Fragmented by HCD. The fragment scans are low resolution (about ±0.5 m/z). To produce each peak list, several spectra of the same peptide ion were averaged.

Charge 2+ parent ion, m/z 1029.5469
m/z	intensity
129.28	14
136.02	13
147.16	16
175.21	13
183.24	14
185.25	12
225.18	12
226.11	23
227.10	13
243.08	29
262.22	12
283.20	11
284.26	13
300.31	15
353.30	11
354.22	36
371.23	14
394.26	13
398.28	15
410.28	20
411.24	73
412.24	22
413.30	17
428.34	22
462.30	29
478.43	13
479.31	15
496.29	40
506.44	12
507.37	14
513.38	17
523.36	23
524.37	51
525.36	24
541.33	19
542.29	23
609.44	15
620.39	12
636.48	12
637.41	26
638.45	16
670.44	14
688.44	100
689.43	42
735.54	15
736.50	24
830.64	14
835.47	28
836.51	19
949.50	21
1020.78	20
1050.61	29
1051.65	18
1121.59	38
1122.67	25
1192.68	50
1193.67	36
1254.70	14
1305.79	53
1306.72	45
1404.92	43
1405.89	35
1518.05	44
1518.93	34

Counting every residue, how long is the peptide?
Length: 19 residues.

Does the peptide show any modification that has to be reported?
Nope.

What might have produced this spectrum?
QNQGIIVIAATNFPESLDK (very high)

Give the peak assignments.
688.44 (y6) | 411.24 (b4-NH3) | 1305.79 (y12) | 524.37 (b5-NH3) | 1192.68 (y11) | 1306.72 (y12 isotope) | 1518.05 (y14) | 1404.92 (y13) | 689.43 (y6 isotope) | 1121.59 (y10) | 1193.67 (y11 isotope) | 354.22 (b3-NH3) | 1405.89 (y13 isotope) | 1518.93 (y14 isotope) | 462.30 (y4) | 1050.61 (y9) | 243.08 (b2) | 835.47 (y7) | 637.41 (b6-NH3) | 1122.67 (y10 isotope) | 736.50 (b7-NH3) | 525.36 (b5-NH3 isotope) | 226.11 (b2-NH3) | 523.36 (b5-H2O) | 428.34 (b4) | 412.24 (b4-NH3 isotope) | 949.50 (y8) | 410.28 (b4-H2O) | 1020.78 (precursor-H2O++) | 541.33 (b5) | 836.51 (y7 isotope) | 1051.65 (y9 isotope) | 513.38 (a5) | 147.16 (y1) | 735.54 (b7-H2O) | 670.44 (y6-H2O) | 371.23 (b3) | 129.28 (y1-H2O) | 225.18 (b2-H2O) | 262.22 (y2) | 636.48 (b6-H2O) | 353.30 (b3-H2O)

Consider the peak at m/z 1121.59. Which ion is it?
m/z 1121.59 is y10: the last 10 residues (ATNFPESLDK), charge 1+.